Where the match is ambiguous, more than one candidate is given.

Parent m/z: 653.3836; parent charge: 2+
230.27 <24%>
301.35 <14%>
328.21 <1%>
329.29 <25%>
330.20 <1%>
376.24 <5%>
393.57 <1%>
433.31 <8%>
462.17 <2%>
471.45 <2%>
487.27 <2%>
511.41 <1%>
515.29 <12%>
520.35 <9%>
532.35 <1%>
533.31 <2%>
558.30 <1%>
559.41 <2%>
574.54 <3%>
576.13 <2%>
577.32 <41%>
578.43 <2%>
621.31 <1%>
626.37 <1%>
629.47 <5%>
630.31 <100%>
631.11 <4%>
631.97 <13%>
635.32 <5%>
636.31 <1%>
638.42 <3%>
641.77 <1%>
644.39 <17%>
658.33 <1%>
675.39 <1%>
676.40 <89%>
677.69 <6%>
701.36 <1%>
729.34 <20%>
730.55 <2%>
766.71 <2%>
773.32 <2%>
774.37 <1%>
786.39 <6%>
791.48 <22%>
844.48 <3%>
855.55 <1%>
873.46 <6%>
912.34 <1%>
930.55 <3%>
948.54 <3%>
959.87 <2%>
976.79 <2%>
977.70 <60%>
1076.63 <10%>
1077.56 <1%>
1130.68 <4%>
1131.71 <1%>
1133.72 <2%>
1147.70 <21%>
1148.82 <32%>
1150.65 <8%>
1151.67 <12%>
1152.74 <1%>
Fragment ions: 301.35 a_1, 329.29 b_1, 376.24 y_1, 433.31 y_2, 487.27 a_2, 515.29 b_2, 520.35 y_3, 577.32 y_4, 578.43 y_4 isotope, 630.31 b_3, 644.39 p-H2O++, 676.40 y_5, 729.34 b_4, 786.39 b_5, 791.48 y_6, 873.46 b_6, 930.55 b_7, 977.70 y_7
Putative IDs:
1) [+229.1629]-VWDVGSGK[+229.1629] - almost certain
Calculated mass: 1304.7494 Da | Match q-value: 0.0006 | Protein match: WD-40 repeat protein (PAPYR_7682, A0ABQ8UCF2) | Position in protein: 332-339 | Species: Paratrimastix pyriformis | Order not shown by the fragments: none

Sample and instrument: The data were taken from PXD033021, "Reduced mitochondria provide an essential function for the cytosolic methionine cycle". The specimen is from Paratrimastix pyriformis. Sample conditions: material: cells; tmt channels: differential centrifugation subcellular fractions (LOPIT). Enzyme used for proteolysis: trypsin. The peptide ions were fragmented by CID; the mass spectrometer was Orbitrap Fusion. Expect fragment mass errors of up to 0.5 m/z.